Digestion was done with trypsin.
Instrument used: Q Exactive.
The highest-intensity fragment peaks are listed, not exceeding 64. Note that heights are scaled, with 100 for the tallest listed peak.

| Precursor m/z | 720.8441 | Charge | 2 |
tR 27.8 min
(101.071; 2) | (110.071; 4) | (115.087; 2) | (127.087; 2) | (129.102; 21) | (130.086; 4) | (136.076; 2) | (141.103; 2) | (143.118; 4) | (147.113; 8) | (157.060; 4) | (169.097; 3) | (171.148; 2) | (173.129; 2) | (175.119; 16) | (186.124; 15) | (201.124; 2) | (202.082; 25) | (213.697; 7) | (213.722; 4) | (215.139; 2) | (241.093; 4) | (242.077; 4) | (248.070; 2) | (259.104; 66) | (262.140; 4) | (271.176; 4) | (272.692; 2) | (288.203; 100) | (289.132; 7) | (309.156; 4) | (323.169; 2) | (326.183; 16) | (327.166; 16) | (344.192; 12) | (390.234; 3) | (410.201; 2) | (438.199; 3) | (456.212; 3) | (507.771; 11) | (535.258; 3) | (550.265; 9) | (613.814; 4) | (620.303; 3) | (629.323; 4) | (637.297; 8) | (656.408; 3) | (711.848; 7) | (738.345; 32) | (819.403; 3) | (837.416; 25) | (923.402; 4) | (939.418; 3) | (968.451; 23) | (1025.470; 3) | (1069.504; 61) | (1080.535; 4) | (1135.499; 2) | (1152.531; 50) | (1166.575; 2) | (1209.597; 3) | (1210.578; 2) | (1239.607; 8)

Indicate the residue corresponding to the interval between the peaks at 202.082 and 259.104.
The spacing of 57.022 matches glycine (G), whose residue mass is 57.021.

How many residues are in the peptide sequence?
13 residues in total.

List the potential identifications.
{"SNGITMVTSC(cam)KDK": 0.99}

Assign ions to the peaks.
129.102 (y1-18) | 130.086 (y1-17) | 147.113 (y1) | 173.129 (internal VT-28) | 201.124 (internal VT) | 202.082 (b2) | 215.139 (internal IT) | 241.093 (b3-18) | 242.077 (b3-17) | 248.070 (internal SC(cam)) | 259.104 (b3) | 262.140 (y2) | 289.132 (internal C(cam)K) | 390.234 (y3) | 410.201 (y7-18^2) | 456.212 (b5-17) | 535.258 (y9^2) | 550.265 (y4) | 620.303 (y11^2) | 637.297 (y5) | 738.345 (y6) | 819.403 (y7-18) | 837.416 (y7) | 968.451 (y8) | 1069.504 (y9) | 1239.607 (y11)

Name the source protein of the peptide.
Coronin (DPMN_056136, A0A9D4CR63), residues 184 to 196.